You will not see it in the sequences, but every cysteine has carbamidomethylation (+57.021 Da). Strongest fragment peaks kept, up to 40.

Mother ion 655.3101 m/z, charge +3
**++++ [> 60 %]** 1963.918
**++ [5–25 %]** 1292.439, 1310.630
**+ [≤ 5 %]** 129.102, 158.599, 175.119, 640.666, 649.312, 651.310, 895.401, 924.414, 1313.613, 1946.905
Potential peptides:
- LQHDCVLYFHEAFER (confidence 0.60)
- something else (confidence 0.40)
Explained peaks: [(175.12, "y1"), (649.31, "parent-H2O^3+"), (651.31, "y5"), (895.40, "b14^2+"), (1313.61, "b10"), (1963.92, "parent")]

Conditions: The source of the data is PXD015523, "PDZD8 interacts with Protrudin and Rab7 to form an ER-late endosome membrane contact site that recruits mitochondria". Source organism: Homo sapiens. Experimental condition: strain: HCT116; material: cells; treatment: DSP crosslinking; extract: immunoprecipitation, on-bead tryptic digest. Protease: trypsin. The peptides were measured on Q Exactive Plus. Where isotope peaks gave a fragment's charge, it was converted to its singly charged m/z.